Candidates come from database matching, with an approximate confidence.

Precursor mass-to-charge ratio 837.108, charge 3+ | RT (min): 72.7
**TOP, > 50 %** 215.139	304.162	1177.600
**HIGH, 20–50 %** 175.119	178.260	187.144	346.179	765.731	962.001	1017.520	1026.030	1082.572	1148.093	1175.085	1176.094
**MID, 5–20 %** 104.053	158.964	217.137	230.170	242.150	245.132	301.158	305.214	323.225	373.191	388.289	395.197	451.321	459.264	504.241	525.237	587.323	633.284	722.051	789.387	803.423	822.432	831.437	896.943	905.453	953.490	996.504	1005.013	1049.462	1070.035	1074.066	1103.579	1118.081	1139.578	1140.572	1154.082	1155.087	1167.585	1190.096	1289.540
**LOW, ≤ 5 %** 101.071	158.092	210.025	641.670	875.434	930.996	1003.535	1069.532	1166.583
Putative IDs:
1. TLMLQIAK(tmtpro)QEMEREAEER (0.99)
Modified residues: a TMTpro tag on K8
Molecular formula: C99[13C]7H182N28[15N]2O35S2
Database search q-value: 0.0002
From protein: Troponin I, cardiac muscle (Tnni3, P48787)
Location: 52-69
Observed mass: 2508.302 Da
Order taken from the database: A7-E10, M11-E12, A15-E16
Annotated peaks:
* 215.139 = b2+
* 304.162 = y2+
* 187.144 = a2+
* 175.119 = y1+
* 1148.093 = y16++
* 1026.030 = y14++
* 1082.572 = y15++
* 765.731 = y16+++
* 346.179 = b3+
* 962.001 = y13++
* 1017.520 = y14-NH3++
* 504.241 = y4+
* 905.453 = y12++
* 1103.579 = b16++
* 896.943 = y12-NH3++
* 722.051 = y15+++
* 1139.578 = y16-NH3++
* 633.284 = y5+
* 395.197 = y6++
* 217.137 = int LM-CO
* 831.437 = parent-NH3+++
* 953.490 = y13-NH3++
* 459.264 = b4+
* 525.237 = y8++
* 104.053 = imm(M)
* 587.323 = b5+
* 305.214 = tag ion
* 245.132 = int LM
* 242.150 = int LQ
* 1074.066 = y15-NH3++
* 373.191 = int MLQ
* 789.387 = y6+
* 803.423 = y17+++
* 1049.462 = y8+
* 1289.540 = y10-NH3+
* 158.092 = y1-NH3+
* 1003.535 = b14++
* 101.071 = imm(Q)

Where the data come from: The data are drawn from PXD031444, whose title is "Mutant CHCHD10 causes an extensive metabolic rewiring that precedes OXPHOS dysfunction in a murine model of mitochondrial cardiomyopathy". Sample source (organism): Mus musculus. Sample conditions: material: heart. Proteins were cut into peptides with trypsin. Mass spectrometer: Orbitrap Fusion Lumos. Fragmentation method: HCD.